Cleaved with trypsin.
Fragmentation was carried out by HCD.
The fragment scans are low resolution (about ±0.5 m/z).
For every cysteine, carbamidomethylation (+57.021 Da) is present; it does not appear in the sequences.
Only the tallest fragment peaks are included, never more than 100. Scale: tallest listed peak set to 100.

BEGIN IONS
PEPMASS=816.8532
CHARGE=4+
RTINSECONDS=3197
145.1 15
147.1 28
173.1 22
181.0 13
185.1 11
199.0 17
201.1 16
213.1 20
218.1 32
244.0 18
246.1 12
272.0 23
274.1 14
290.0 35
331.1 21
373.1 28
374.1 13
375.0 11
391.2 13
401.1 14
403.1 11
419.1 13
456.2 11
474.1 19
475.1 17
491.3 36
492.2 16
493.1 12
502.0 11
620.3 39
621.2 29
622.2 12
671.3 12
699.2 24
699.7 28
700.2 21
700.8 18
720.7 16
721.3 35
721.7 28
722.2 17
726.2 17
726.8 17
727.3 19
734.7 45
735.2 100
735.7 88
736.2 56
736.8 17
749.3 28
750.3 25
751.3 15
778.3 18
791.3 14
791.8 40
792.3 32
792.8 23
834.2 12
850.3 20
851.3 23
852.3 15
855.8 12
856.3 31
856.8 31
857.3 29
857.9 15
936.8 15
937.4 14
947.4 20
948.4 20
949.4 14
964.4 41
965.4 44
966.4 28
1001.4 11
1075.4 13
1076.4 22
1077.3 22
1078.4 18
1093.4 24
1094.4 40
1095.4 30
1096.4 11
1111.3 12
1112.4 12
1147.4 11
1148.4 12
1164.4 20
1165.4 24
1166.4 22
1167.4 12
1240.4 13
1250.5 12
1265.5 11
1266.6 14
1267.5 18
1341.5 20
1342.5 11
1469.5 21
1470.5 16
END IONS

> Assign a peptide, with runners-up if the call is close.
TKCDRWSGFSDGAIECETAENTEECIAK (prob. 0.99)

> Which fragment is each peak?
735.2 (b13²⁺) | 964.4 (y8) | 791.8 (b14²⁺) | 620.3 (y5) | 491.3 (y4) | 218.1 (y2) | 856.3 (b15²⁺) | 147.1 (y1) | 749.3 (y6) | 1093.4 (y9) | 1076.4 (y9-NH3) | 331.1 (y3 or b5²⁺) | 1164.4 (y10) | 850.3 (y7) | 947.4 (y8-NH3) | 213.1 (b2-NH3) | 201.1 (y2-NH3) | 492.2 (y4 isotope) | 1075.4 (y9-H2O) | 246.1 (y4²⁺) | 1265.5 (y11)

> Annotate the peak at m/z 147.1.
Ion y1 is the peak at m/z 147.1: the last residue (K), charge 1+.

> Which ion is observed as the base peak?
m/z 735.2 is due to b13²⁺, that is, the first 13 residues (TKCDRWSGFSDGA), charge 2+.

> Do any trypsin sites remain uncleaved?
2 missed, following K2 and R5.